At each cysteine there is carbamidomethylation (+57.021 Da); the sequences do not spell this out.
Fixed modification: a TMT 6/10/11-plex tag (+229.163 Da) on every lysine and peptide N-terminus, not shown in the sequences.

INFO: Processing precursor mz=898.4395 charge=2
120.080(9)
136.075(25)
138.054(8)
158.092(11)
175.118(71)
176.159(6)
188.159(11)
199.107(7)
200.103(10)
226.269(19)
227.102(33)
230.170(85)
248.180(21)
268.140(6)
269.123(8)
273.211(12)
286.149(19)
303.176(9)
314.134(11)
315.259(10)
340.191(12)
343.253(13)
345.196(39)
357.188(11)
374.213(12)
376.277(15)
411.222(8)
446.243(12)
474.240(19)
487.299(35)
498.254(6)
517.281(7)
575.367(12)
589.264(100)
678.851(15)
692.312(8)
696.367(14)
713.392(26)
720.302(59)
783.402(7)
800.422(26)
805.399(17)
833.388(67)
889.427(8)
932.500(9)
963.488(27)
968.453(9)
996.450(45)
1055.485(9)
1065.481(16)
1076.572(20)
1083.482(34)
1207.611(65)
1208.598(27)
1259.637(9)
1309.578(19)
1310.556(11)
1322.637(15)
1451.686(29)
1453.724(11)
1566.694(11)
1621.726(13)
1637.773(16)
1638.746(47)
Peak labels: 175.12 y(1) +R, 303.18 y(2) +Q, 374.21 y(3) +A, 487.30 y(4) +L, 713.39 y(6) +PE, 800.42 y(7) +S, 963.49 y(8) +Y, 1076.57 y(9) +L, 1207.61 y(10) +M, 1322.64 y(11) +D, 1451.69 y(12) +E, 345.20 b(1) +D, 474.24 b(2) +E, 589.26 b(3) +D, 720.30 b(4) +M, 833.39 b(5) +L, 996.45 b(6) +Y, 1083.48 b(7) +S, 1309.58 b(9) +PE, 158.09 y(1)-NH3, 286.15 y(2)-NH3, 357.19 y(3)-NH3, 696.37 y(6)-NH3, 783.40 y(7)-NH3, 1065.48 b(7)-H2O, 446.24 a(2), 692.31 a(4), 805.40 a(5), 968.45 a(6), 1055.49 a(7), 889.43 prec-H2O++, 199.11 internal PE-CO, 200.10 internal AQ, 227.10 internal PE, 314.13 internal SPE, 411.22 internal PELA, 136.08 Imm-Y, 230.17 tag ion
Possible peptides:
* DEDMLYSPELAQR	99%
Mods: only the fixed ones
Chemical formula: C74[13C]4H123N18[15N]O27S
Monoisotopic mass: 1794.8661 Da
Precursor mass error: -0.9 ppm
Backbone bonds with an ion: 11 of 12
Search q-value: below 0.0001
Protein: WW domain-binding protein 11 (WBP11, Q9Y2W2)
Position in protein: 231-243
Taxon: Homo sapiens
Precursor neutral mass: 1794.864 Da
Stretches of unproven order: P8-E9

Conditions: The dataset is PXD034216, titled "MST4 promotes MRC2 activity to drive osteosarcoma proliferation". Sample: Homo sapiens. The sample: strain: SaOS-2; material: osteosarcoma cells; tmt mix: MST4 overexpression and empty vector control, three replicates each. Protease used: trypsin. Acquired on Orbitrap Fusion with HCD.